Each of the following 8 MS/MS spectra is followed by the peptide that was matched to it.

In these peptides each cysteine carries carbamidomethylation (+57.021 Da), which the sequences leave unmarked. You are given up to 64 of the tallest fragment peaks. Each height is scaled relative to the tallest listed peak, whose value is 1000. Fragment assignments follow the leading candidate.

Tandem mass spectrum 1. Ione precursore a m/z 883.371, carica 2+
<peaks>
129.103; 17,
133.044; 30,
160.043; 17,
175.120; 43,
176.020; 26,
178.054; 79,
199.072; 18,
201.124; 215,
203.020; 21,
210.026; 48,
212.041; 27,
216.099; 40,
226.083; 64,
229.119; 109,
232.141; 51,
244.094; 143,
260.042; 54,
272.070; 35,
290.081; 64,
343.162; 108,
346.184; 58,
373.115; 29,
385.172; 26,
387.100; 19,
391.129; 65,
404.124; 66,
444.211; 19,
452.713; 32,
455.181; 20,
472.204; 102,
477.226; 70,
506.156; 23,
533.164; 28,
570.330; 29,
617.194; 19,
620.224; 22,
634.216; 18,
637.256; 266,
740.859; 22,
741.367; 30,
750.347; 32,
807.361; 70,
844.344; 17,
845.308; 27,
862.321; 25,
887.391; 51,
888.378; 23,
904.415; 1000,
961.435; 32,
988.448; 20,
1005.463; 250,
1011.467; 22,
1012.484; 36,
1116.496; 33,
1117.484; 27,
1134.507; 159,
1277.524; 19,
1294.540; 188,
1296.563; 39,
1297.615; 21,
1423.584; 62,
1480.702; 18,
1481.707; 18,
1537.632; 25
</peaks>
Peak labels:
m/z 133.044: imm C(cam)
m/z 175.120: y1
m/z 201.124: a2
m/z 216.099: internal NE-CO
m/z 226.083: internal NE-H2O
m/z 229.119: b2
m/z 232.141: y2
m/z 244.094: internal NE
m/z 272.070: internal EC-H2O
m/z 290.081: internal EC
m/z 343.162: b3
m/z 346.184: y3
m/z 385.172: internal ETPG
m/z 391.129: internal CET
m/z 404.124: internal NEC
m/z 444.211: a4
m/z 452.713: y8++
m/z 455.181: b4-NH3
m/z 472.204: b4
m/z 477.226: y4
m/z 533.164: internal NECE
m/z 620.224: y5-NH3
m/z 637.256: y5
m/z 750.347: y6
m/z 807.361: y7
m/z 845.308: b7-NH3
m/z 862.321: b7
m/z 887.391: y8-NH3
m/z 904.415: y8
m/z 1005.463: y9
m/z 1116.496: y10-H2O
m/z 1117.484: y10-NH3
m/z 1134.507: y10
m/z 1294.540: y11
m/z 1423.584: y12
m/z 1537.632: y13
Hits: {"DINECETPGICMNGR": 0.99}
Stretches of unproven order: D1-I2

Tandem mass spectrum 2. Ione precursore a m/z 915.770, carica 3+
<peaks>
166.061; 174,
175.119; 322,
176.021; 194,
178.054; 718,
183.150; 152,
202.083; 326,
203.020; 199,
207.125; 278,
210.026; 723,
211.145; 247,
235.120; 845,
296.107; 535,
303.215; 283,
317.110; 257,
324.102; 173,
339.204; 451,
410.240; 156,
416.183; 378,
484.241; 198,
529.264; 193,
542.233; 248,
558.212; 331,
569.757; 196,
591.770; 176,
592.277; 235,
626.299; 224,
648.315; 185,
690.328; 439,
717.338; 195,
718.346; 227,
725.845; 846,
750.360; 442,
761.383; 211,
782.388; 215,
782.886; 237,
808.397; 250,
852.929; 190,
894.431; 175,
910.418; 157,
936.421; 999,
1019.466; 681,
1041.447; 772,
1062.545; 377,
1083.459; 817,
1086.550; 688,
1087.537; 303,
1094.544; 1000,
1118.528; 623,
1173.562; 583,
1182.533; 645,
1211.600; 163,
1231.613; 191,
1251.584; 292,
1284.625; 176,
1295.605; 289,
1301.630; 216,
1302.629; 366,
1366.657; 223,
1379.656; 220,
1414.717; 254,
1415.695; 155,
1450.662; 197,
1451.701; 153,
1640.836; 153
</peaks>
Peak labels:
m/z 175.119: y1
m/z 183.150: internal LP-CO
m/z 207.125: internal PH-CO
m/z 211.145: internal LP
m/z 235.120: internal PH
m/z 296.107: a2
m/z 303.215: y2
m/z 324.102: b2
m/z 339.204: internal PLQ
m/z 410.240: internal PLQA
m/z 484.241: internal PGSEL
m/z 542.233: y9++
m/z 558.212: b4
m/z 569.757: b10++
m/z 591.770: y10++
m/z 592.277: y10++ 13C
m/z 626.299: b11++
m/z 648.315: y11++
m/z 690.328: b12++
m/z 717.338: b13-NH3++
m/z 725.845: b13++
m/z 750.360: y6
m/z 782.388: b14++
m/z 782.886: b14++ 13C
m/z 852.929: y15++
m/z 894.431: p-CH4SO+++
m/z 936.421: y8
m/z 1019.466: y9-CH4SO
m/z 1041.447: b9
m/z 1062.545: y20-CH4SO++
m/z 1083.459: y9
m/z 1094.544: y20++
m/z 1118.528: y10-CH4SO
m/z 1182.533: y10
m/z 1211.600: y22++
m/z 1231.613: y11-CH4SO
m/z 1251.584: b11
m/z 1284.625: y23-NH3++
m/z 1295.605: y11
m/z 1366.657: y12
m/z 1379.656: b12
m/z 1450.662: b13
Hits: {"CYPHPGSELPLQALVM(ox)GEGTCEKR": 0.99}
Stretches of unproven order: C1-Y2, P3-H4, P5-L9, G17-E18, G19-E22

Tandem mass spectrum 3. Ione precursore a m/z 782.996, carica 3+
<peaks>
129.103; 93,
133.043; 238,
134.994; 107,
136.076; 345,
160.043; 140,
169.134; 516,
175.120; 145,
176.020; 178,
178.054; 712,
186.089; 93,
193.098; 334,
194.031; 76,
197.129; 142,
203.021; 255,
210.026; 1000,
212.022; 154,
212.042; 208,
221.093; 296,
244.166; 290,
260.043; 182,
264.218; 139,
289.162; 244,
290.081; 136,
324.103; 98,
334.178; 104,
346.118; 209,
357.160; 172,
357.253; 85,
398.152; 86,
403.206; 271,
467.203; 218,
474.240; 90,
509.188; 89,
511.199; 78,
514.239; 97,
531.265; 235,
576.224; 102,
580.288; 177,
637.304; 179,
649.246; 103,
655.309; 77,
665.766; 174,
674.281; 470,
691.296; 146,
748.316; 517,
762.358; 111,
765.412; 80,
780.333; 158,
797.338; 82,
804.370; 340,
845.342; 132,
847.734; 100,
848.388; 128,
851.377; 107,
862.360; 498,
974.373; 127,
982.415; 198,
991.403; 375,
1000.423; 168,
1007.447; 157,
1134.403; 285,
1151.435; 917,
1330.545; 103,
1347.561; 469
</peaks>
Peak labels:
m/z 133.043: imm C(cam)
m/z 136.076: imm Y
m/z 169.134: internal PV-CO
m/z 175.120: y1
m/z 186.089: internal GQ
m/z 193.098: a2
m/z 197.129: internal PV
m/z 221.093: b2
m/z 289.162: y3
m/z 290.081: internal CE
m/z 324.103: internal YC
m/z 334.178: b3
m/z 346.118: internal CGQ
m/z 357.160: internal PVC
m/z 403.206: y4
m/z 474.240: b5-H2O
m/z 514.239: y5-NH3
m/z 531.265: y5
m/z 576.224: y10++
m/z 637.304: b6-H2O
m/z 655.309: b6
m/z 665.766: y12-NH3++
m/z 674.281: y12++
m/z 691.296: y6
m/z 748.316: y7
m/z 797.338: b7-H2O
m/z 845.342: y8-NH3
m/z 862.360: y8
m/z 974.373: y9-NH3
m/z 982.415: b9-H2O
m/z 991.403: y9
m/z 1000.423: b9
m/z 1134.403: y10-NH3
m/z 1151.435: y10
m/z 1347.561: y12
Hits: {"GYIGTYCGQPVCENGCQNGGR": 0.99}
Stretches of unproven order: G1-Y2, G4-Y6, C7-Q9, P10-V11

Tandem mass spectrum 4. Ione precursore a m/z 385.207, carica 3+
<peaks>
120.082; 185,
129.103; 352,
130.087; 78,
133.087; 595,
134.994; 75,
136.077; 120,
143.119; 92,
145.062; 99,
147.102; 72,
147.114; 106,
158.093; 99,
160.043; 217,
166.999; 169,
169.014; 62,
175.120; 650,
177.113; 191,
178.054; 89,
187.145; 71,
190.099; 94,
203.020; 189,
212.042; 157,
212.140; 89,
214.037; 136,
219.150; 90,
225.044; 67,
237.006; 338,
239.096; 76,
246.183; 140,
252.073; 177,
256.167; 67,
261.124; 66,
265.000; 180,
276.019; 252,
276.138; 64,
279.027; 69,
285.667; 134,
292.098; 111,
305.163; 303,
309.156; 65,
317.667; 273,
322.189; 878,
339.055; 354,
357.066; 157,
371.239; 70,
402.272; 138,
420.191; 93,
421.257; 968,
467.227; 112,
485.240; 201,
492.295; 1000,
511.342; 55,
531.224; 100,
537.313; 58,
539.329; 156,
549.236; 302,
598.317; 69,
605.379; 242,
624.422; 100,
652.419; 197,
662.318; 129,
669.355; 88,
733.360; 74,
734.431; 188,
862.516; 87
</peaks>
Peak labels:
m/z 120.082: imm F
m/z 145.062: b2
m/z 158.093: y1-NH3
m/z 175.120: y1
m/z 276.138: internal M(ox)K
m/z 292.098: b3
m/z 305.163: y2-NH3
m/z 322.189: y2
m/z 420.191: b4
m/z 421.257: y3
m/z 485.240: b5-CH4SO
m/z 492.295: y4
m/z 531.224: b5-H2O
m/z 549.236: b5
m/z 605.379: y5
m/z 662.318: b6
m/z 669.355: b7-CH4SO
m/z 733.360: b7
m/z 862.516: y7
Hits: {"SGM(ox)KELAVFR": 0.99}
Stretches of unproven order: S1-G2

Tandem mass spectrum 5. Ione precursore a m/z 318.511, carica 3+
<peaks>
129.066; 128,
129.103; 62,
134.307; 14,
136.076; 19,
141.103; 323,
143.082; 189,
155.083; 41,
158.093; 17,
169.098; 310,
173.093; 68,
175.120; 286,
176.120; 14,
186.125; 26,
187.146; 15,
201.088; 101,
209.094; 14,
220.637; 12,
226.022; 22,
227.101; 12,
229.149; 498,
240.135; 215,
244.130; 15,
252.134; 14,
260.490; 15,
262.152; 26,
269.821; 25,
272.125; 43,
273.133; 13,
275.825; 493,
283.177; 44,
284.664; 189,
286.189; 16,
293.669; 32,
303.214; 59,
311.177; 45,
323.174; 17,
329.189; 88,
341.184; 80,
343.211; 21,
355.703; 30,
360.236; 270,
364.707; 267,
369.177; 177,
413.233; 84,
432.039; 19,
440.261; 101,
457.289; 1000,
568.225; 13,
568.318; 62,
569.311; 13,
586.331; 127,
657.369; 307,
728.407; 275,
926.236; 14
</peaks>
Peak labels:
m/z 129.066: b2
m/z 141.103: internal AP-CO
m/z 143.082: internal AA
m/z 155.083: internal PG
m/z 158.093: y1-NH3
m/z 169.098: internal AP
m/z 173.093: internal AE-CO
m/z 175.120: y1
m/z 186.125: internal GK
m/z 201.088: internal AE
m/z 209.094: internal EP-H2O
m/z 220.637: y4-NH3++
m/z 227.101: internal EP
m/z 229.149: y4++
m/z 240.135: internal APA
m/z 272.125: internal AAE
m/z 275.825: y8+++
m/z 283.177: internal PGK
m/z 284.664: y5-H2O++
m/z 286.189: y2-NH3
m/z 293.669: y5++
m/z 303.214: y2
m/z 329.189: y6++
m/z 343.211: y3-NH3
m/z 355.703: y7-H2O++
m/z 360.236: y3
m/z 364.707: y7++
m/z 369.177: internal PAAE
m/z 413.233: y8++
m/z 440.261: y4-NH3
m/z 457.289: y4
m/z 568.318: y5-H2O
m/z 569.311: y5-NH3
m/z 586.331: y5
m/z 657.369: y6
m/z 728.407: y7
Hits: {"GAPAAEPGKR": 0.99}
Stretches of unproven order: G1-A2

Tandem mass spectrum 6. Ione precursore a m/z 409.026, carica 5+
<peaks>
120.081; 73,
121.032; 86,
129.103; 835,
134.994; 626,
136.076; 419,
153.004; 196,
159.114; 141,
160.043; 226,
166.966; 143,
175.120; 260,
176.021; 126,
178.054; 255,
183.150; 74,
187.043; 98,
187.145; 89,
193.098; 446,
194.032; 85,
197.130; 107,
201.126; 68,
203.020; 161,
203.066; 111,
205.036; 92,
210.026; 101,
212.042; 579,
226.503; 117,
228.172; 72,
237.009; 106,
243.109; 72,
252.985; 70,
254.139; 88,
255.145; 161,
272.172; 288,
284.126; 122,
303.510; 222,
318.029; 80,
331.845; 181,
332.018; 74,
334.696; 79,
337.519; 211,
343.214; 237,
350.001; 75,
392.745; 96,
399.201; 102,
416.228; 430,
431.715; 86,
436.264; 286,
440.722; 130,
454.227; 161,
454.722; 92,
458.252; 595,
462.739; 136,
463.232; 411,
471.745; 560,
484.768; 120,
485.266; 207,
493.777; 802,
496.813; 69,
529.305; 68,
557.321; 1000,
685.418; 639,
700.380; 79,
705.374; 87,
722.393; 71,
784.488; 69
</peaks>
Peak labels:
m/z 136.076: imm Y
m/z 175.120: y1
m/z 193.098: a2
m/z 203.066: internal DS
m/z 228.172: internal VK
m/z 243.109: internal NQ
m/z 255.145: y2-NH3
m/z 272.172: y2
m/z 334.696: y5-NH3++
m/z 343.214: y5++
m/z 392.745: y6++
m/z 399.201: b7-NH3++
m/z 436.264: y7++
m/z 458.252: y3
m/z 462.739: b8-H2O++
m/z 463.232: b8-NH3++
m/z 471.745: b8++
m/z 484.768: y8-H2O++
m/z 485.266: y8-NH3++
m/z 493.777: y8++
m/z 557.321: y4
m/z 685.418: y5
m/z 700.380: b6
m/z 784.488: y6
Hits: {"GYKHTLNQIDSVKVWPR": 0.99}
Stretches of unproven order: G1-L6, N7-Q8

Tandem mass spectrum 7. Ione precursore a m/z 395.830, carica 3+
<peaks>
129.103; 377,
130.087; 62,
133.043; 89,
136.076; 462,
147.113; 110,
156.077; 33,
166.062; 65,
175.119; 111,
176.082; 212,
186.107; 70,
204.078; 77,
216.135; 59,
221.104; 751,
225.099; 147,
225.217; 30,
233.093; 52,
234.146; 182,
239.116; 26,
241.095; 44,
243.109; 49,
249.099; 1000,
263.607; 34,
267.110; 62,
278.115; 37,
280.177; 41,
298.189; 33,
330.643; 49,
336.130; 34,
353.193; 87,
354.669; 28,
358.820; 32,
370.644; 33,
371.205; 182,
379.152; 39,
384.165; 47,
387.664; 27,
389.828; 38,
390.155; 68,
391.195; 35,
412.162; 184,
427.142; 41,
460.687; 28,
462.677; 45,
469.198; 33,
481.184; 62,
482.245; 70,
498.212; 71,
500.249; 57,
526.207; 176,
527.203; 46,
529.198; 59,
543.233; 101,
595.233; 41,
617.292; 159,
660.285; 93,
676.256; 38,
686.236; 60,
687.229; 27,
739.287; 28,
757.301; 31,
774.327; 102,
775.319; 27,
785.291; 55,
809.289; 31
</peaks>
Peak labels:
m/z 129.103: y1-H2O
m/z 130.087: y1-NH3
m/z 133.043: imm C(cam)
m/z 136.076: imm Y
m/z 147.113: y1
m/z 186.107: y3++
m/z 216.135: y2-H2O
m/z 221.104: a2
m/z 225.099: internal HS
m/z 234.146: y2
m/z 239.116: internal EH-CO
m/z 249.099: b2
m/z 263.607: b4++
m/z 267.110: internal EH
m/z 278.115: internal YN
m/z 330.643: y5++
m/z 353.193: y3-H2O
m/z 358.820: y8+++
m/z 371.205: y3
m/z 379.152: y6-NH3++
m/z 384.165: a3
m/z 387.664: y6++
m/z 389.828: p-H2O+++
m/z 390.155: p-NH3+++
m/z 412.162: b3
m/z 427.142: internal CEH
m/z 460.687: y7-NH3++
m/z 469.198: y7++
m/z 498.212: a4
m/z 500.249: y4
m/z 526.207: b4
m/z 660.285: y5
m/z 686.236: b5
m/z 757.301: y6-NH3
m/z 774.327: y6
Hits: {"(pyro)-QHYNCEHSK": 0.99}
Stretches of unproven order: none

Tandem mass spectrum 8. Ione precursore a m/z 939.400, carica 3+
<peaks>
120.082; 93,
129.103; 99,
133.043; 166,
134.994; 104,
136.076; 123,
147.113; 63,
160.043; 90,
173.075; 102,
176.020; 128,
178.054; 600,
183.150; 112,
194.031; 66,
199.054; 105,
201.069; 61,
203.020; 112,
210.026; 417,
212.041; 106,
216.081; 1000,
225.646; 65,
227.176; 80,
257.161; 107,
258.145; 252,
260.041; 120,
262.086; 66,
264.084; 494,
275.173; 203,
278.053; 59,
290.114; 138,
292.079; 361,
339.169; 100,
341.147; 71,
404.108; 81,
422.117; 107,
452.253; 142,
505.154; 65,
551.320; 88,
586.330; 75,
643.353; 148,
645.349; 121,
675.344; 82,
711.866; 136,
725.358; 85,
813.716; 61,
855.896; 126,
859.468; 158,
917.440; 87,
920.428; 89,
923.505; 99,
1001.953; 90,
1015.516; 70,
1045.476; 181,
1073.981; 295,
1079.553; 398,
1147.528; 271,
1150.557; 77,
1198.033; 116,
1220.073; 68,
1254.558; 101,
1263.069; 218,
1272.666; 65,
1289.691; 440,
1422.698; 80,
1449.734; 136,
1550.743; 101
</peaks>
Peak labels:
m/z 120.082: imm F
m/z 129.103: y1-H2O
m/z 133.043: a1
m/z 136.076: imm Y
m/z 147.113: y1
m/z 257.161: y2-H2O
m/z 258.145: y2-NH3
m/z 275.173: y2
m/z 404.108: b3-H2O
m/z 422.117: b3
m/z 505.154: b4-H2O
m/z 645.349: y11++
m/z 675.344: y5
m/z 725.358: y12++
m/z 855.896: y14++
m/z 859.468: y7
m/z 920.428: y15++
m/z 1001.953: y16++
m/z 1045.476: y17++
m/z 1073.981: y18++
m/z 1079.553: y9
m/z 1147.528: y19++
m/z 1198.033: y20++
m/z 1272.666: y11-NH3
m/z 1289.691: y11
m/z 1449.734: y12
m/z 1550.743: y13
Hits: {"CM(ox)NTFGSYECTCPIGYALREDQK": 0.99}
Stretches of unproven order: C1-N3, P13-I14, G15-Y16, A17-L18, R19-D21

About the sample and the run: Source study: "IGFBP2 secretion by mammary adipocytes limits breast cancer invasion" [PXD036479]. Species of origin: Homo sapiens. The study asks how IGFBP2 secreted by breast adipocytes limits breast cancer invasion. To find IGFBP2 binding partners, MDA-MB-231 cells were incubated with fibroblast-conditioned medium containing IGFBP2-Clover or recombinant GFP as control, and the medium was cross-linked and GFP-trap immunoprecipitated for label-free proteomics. Sample conditions: material: conditioned medium; extract: GFP-trap immunoprecipitation after DTBP cross-linking. Cleavage enzyme: trypsin. MS instrument: Q Exactive HF | fragmentation: HCD.